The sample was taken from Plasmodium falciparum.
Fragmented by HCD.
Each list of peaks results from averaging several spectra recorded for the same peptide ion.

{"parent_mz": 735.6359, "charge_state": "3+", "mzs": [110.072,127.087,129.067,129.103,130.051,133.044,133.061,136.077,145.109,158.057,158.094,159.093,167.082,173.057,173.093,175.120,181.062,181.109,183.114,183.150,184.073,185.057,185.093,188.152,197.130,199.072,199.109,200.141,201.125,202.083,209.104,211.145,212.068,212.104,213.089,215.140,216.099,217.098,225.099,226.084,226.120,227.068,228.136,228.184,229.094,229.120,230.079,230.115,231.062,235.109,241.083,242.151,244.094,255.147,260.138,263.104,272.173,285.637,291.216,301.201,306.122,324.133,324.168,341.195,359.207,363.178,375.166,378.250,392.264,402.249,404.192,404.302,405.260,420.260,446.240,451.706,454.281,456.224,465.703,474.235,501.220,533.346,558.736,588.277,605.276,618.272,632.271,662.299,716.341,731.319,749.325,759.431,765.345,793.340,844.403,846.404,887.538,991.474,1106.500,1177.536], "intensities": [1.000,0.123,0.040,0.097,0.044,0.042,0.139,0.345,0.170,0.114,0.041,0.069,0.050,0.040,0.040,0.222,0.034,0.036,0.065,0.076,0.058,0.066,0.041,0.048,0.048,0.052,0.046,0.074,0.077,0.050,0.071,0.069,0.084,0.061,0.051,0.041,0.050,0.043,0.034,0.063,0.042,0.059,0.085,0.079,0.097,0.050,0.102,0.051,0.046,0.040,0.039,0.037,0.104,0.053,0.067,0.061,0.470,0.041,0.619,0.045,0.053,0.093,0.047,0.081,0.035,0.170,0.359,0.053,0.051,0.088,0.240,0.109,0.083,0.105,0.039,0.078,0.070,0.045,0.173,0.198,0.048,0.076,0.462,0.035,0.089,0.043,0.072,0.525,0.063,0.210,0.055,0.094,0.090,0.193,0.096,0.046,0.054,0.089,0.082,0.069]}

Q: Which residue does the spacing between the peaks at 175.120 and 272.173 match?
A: Delta = 97.053; match: proline (P) (residue mass 97.053).

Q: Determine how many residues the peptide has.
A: Residues: 18.

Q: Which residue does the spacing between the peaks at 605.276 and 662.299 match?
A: Gap 57.023: glycine (G), residue mass 57.021.

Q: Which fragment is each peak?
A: 175.120 -> y1+ +R, 272.173 -> y2+ +P, 260.138 -> b1+ +[iTRAQ4plex]-D, 375.166 -> b2+ +D, 474.235 -> b3+ +V, 605.276 -> b4+ +M, 662.299 -> b5+ +G, 793.340 -> b6+ +M, 465.703 -> b7++ +H, 501.220 -> b8++ +A, 558.736 -> b9++ +D, 632.271 -> b10++ +F, 158.094 -> y1-NH3+, 255.147 -> y2-NH3+, 341.195 -> y3-H3PO4+, 731.319 -> y7-H3PO4+, 844.403 -> y8-H3PO4+, 991.474 -> y9-H3PO4+, 1106.500 -> y10-H3PO4+, 1177.536 -> y11-H3PO4+, 456.224 -> b3-H2O+, 446.240 -> a3+, 765.345 -> a6+, 181.109 -> HA-CO internal, 209.104 -> HA internal, 235.109 -> DF-CO internal, 263.104 -> DF internal, 324.133 -> HAD internal, 110.072 -> immonium H, 145.109 -> tag ion

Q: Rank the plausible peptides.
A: [iTRAQ4plex]-DDVMGMHADFLGSMDS[Phospho]PR [95%]

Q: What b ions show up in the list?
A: b1, b2, b3, b4, b5, b6, b7, b8, b9 and b10.

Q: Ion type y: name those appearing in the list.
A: y1 and y2.

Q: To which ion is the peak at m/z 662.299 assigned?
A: The peak at m/z 662.299 is b5+: the first 5 residues (DDVMG), charge 1+.